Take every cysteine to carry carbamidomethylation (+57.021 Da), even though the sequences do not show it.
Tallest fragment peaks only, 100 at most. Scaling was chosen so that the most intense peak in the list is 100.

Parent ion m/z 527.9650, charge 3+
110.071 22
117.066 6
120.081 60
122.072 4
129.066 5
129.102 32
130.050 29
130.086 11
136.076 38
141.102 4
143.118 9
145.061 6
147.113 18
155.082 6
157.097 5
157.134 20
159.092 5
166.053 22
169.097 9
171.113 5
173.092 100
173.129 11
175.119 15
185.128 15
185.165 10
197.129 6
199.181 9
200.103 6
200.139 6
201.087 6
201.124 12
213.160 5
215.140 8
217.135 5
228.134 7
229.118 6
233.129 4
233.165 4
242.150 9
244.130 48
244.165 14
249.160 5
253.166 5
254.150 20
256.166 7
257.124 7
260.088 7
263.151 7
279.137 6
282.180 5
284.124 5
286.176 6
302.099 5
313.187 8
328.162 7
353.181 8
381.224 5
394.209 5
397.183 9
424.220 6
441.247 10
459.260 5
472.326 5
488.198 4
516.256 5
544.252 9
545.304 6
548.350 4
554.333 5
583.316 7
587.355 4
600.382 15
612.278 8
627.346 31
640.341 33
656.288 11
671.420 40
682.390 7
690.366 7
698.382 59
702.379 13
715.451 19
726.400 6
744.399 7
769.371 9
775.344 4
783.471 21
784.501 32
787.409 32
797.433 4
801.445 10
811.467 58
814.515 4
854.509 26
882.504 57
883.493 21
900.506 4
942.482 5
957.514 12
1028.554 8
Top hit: IAQQLAGIFGTTHPK (99%)
Modified residues: none; Precursor mass error: +3.6 ppm; Intensity explained: 26%; Protein: Nicotinate-nucleotide--dimethylbenzimidazole phosphoribosyltransferase (cobT, A0A857DIK5); Location: 63-77; Measured neutral mass: 1580.873 Da; Cleavage: one end was not made by the enzyme; Residues whose order the peaks leave open: I1-A2
Fragment annotation: 147.113 y1 | 244.165 y2 | 381.224 y3 | 583.316 y5 | 640.341 y6 | 787.409 y7 | 394.209 y7²⁺ | 957.514 y9 | 1028.554 y10 | 185.128 b2 | 313.187 b3 | 441.247 b4 | 554.333 b5 | 682.390 b7 | 129.102 y1-H2O | 130.086 y1-NH3 | 233.129 y4-NH3²⁺ | 424.220 b4-NH3 | 157.134 a2 | 242.150 internal-LAG | 328.162 internal-AQQ | 397.183 internal-GTTH | 110.071 Imm-H | 120.081 Imm-F

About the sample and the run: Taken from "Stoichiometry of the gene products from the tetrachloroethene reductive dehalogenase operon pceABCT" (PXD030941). The origin of the sample is Dehalobacter restrictus. Peptides were produced with trypsin as the protease. The instrument was Orbitrap Exploris 480, and the fragmentation method was HCD.